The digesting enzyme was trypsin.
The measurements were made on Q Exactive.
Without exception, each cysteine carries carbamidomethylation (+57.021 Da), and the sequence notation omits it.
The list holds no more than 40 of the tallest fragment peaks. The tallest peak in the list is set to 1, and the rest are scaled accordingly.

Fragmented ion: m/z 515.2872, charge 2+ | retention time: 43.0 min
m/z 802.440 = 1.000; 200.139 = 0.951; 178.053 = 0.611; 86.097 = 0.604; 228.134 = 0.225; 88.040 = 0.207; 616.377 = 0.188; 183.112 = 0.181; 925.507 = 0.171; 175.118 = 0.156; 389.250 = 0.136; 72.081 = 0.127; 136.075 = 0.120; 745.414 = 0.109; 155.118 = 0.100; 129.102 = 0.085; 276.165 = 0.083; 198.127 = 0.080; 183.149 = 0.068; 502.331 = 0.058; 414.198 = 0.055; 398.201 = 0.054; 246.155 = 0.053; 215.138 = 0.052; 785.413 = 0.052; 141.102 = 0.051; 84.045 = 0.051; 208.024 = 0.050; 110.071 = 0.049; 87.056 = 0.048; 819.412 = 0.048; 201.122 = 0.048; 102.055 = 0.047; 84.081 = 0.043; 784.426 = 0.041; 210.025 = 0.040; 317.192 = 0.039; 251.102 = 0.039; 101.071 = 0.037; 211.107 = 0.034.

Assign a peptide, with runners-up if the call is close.
NLGENIITR
How sure: 99%

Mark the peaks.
[(802.440, "y7"), (200.139, "a2"), (86.097, "imm(L/I)"), (228.134, "b2"), (616.377, "y5"), (175.118, "y1"), (389.250, "y3"), (745.414, "y6"), (276.165, "y2"), (502.331, "y4"), (414.198, "b4"), (215.138, "IT internal"), (785.413, "y7-NH3"), (84.045, "imm(E-H2O)"), (87.056, "a1"), (102.055, "imm(E)"), (784.426, "y7-H2O"), (211.107, "b2-NH3")]

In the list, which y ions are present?
y1, y2, y3, y4, y5, y6 and y7.